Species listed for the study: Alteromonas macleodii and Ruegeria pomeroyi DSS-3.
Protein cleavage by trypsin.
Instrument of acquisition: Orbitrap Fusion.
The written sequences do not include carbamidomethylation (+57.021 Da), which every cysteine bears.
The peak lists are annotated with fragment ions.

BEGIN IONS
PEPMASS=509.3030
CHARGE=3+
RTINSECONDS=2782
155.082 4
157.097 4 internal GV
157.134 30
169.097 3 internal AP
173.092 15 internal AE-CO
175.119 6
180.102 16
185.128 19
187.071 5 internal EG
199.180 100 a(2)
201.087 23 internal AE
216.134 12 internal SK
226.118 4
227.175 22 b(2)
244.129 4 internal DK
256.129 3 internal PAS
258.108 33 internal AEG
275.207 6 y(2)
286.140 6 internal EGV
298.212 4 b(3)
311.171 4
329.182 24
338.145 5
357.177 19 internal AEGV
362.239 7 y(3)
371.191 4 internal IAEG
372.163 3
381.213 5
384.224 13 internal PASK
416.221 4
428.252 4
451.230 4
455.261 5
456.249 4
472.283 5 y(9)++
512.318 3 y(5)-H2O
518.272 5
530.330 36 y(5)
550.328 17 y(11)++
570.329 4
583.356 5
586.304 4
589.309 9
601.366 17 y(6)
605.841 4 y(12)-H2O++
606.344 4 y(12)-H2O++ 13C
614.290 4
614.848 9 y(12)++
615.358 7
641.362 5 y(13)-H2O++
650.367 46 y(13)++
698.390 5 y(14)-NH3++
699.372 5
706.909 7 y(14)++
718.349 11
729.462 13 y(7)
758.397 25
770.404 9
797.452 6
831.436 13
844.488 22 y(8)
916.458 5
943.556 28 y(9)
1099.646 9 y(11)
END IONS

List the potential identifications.
LIAEGVVDKAPASKK
Conf.: 99%
Likely also present: ALLEAHYAK/2 at m/z 508.28, with 185.128 = b(2), 381.213 = y(3), 518.272 = y(4), 589.309 = y(5), 718.349 = y(6), 831.436 = y(7)